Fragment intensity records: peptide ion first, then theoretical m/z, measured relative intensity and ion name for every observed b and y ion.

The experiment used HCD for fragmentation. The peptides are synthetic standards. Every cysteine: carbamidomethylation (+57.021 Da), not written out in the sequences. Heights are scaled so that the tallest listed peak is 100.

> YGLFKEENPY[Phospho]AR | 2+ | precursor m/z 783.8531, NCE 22
175.12[13][y1]  246.16[7][y2]  334.18[28][b3]  481.24[28][b4]  543.73[20][y8++]  586.24[100][y4]  609.34[27][b5]  617.27[73][y9++]
673.81[34][y10++]  700.28[52][y5]  702.32[18][y11++]  738.38[40][b6]  829.32[39][y6]  867.42[44][b7]  958.37[79][y7]  981.47[72][b8]
1086.46[49][y8]  1233.53[8][y9]

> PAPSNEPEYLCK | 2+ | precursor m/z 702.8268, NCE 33
147.11[12][y1]  169.10[41][b2]  266.15[2][b3]  307.14[43][y2]  353.18[2][b4]  405.20[4][y6++]  420.23[19][y3]  467.22[2][b5]
583.29[19][y4]  596.27[6][b6]  618.78[100][y10++]  654.30[14][y11++]  712.33[3][y5]  809.39[93][y6]  822.36[3][b8]  938.43[12][y7]
985.43[3][b9]  1052.47[23][y8]  1139.50[38][y9]  1236.56[40][y10]  1307.59[4][y11]

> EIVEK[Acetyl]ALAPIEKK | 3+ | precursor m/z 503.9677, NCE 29
147.11[15][y1]  243.13[10][b2]  275.21[17][y2]  307.70[52][y5++]  343.22[4][y6++]  404.25[12][y3]  413.24[3][b7++]  435.28[5][y8++]
517.33[10][y4]  520.33[54][y9++]  584.85[72][y10++]  614.39[100][y5]  634.38[98][y11++]  641.35[3][b5]  685.42[44][y6]  712.39[10][b6]
798.51[31][y7]  869.55[28][y8]  1039.65[5][y9]

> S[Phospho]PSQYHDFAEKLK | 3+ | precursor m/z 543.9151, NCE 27
147.11[56][y1]  260.20[30][y2]  265.06[23][b2]  294.69[4][y5++]  352.09[4][b3]  368.22[35][y6++]  388.29[17][y3]  425.74[38][y7++]
494.27[100][y8++]  517.33[43][y4]  575.80[50][y9++]  588.37[92][y5]  639.83[61][y10++]  683.34[98][y11++]  731.87[64][y12++]  735.44[78][y6]
850.47[81][y7]  987.53[10][y8]

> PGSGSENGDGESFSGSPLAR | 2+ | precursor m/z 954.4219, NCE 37
155.08[38][b2]  175.12[42][y1]  242.11[21][b3]  246.16[13][y2]  299.14[15][b4]  386.17[9][b5]  456.29[47][y4]  515.21[22][b6]
543.32[12][y5]  600.35[32][y6]  629.25[10][b7]  687.38[50][y7]  801.30[10][b9]  834.45[32][y8]  921.48[74][y9]  1050.52[12][y10]
1074.40[4][b12]  1107.54[100][y11]  1222.57[23][y12]  1279.59[57][y13]  1393.63[41][y14]  1522.68[11][y15]  1609.71[8][y16]  1666.73[3][y17]
1753.76[4][y18]

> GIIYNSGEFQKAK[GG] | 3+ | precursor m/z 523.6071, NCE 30
171.11[85][b2]  261.16[77][y1]  284.20[50][b3]  332.19[36][y2]  368.21[10][y5++]  460.29[84][y3]  504.76[40][y8++]  561.78[36][y9++]
588.35[22][y4]  643.31[61][y10++]  699.85[24][y11++]  735.41[100][y5]  864.46[24][y6]  921.48[63][y7]  1008.51[79][y8]  1122.55[36][y9]

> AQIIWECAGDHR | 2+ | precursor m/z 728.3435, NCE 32
175.12[13][y1]  200.10[100][b2]  312.18[66][y2]  313.19[56][b3]  426.27[7][b4]  484.23[7][y4]  515.71[6][y8++]  555.26[9][y5]
572.25[3][y9++]  612.35[3][b5]  628.80[2][y10++]  715.29[23][y6]  844.34[37][y7]  1030.42[80][y8]  1143.50[41][y9]  1144.51[11][b10]
1256.58[17][y10]

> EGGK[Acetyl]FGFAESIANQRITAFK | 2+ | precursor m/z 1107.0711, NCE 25
147.11[19][y1]  294.18[55][y2]  365.22[34][y3]  414.20[29][b4]  466.27[25][y4]  561.27[21][b5]  826.94[18][y15++]  900.48[34][y16++]
977.55[59][y8]  985.53[19][y17++]  1014.04[59][y18++]  1042.55[23][y19++]  1048.59[100][y9]  1248.71[83][y11]  1377.75[62][y12]  1448.79[87][y13]
1652.88[60][y15]  1799.94[23][y16]

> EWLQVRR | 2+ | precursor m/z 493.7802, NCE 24
175.12[32][y1]  279.68[2][y4++]  316.13[13][b2]  331.22[3][y2]  336.22[8][y5++]  429.26[100][y6++]  430.29[5][y3]  557.27[2][b4]
558.35[7][y4]  656.34[1][b5]  671.43[6][y5]  812.44[21][b6]

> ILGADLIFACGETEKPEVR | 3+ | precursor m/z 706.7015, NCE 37
175.12[33][y1]  227.18[80][b2]  274.19[73][y2]  284.20[51][b3]  403.23[4][y3]  470.26[36][b5]  500.28[100][y4]  522.77[5][y9++]
583.34[8][b6]  602.78[33][y10++]  628.38[65][y5]  638.30[23][y11++]  711.84[47][y12++]  757.42[22][y6]  768.38[13][y13++]  824.92[4][y14++]
858.47[50][y7]  987.51[15][y8]  1044.53[77][y9]  1204.56[73][y10]  1275.60[77][y11]  1422.67[92][y12]  1535.75[12][y13]

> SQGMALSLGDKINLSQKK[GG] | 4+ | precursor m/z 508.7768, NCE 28
216.10[33][b2]  261.16[12][y1]  273.12[8][b3]  302.67[2][y4++]  359.22[2][y5++]  389.25[9][y2]  404.16[3][b4]  453.26[4][y11+++]
475.20[16][b5]  482.28[3][y12+++]  517.31[7][y3]  536.83[6][y8++]  587.33[2][y15+++]  588.28[7][b6]  594.34[35][y9++]  601.32[2][b12++]
604.34[21][y4]  606.34[2][y16+++]  622.85[100][y10++]  675.31[6][b7]  679.39[38][y11++]  717.43[7][y5]  722.91[94][y12++]  779.45[16][y13++]
814.97[17][y14++]  831.47[12][y6]  880.49[3][y15++]  944.55[6][y7]

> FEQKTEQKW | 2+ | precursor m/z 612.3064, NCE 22
205.10[20][y1]  277.12[36][b2]  333.19[21][y2]  405.18[18][b3]  461.25[17][y3]  474.25[56][y7++]  510.26[100][b8++]  533.27[11][b4]
538.77[19][y8++]  590.29[14][y4]  634.32[4][b5]  691.34[25][y5]  763.36[23][b6]  819.44[20][y6]  891.42[41][b7]  947.49[24][y7]
1019.52[30][b8]

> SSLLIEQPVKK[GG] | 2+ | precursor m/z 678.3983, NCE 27
175.07[4][b2]  261.16[18][y1]  288.16[55][b3]  389.25[33][y2]  401.24[80][b4]  478.28[5][y7++]  488.32[3][y3]  514.32[26][b5]
534.82[9][y8++]  585.37[100][y4]  591.37[9][y9++]  634.88[2][y10++]  643.37[12][b6]  713.43[20][y5]  771.42[8][b7]  842.47[100][y6]
868.48[1][b8]  955.56[78][y7]  967.55[4][b9]  1068.64[23][y8]  1095.64[1][b10]  1181.73[2][y9]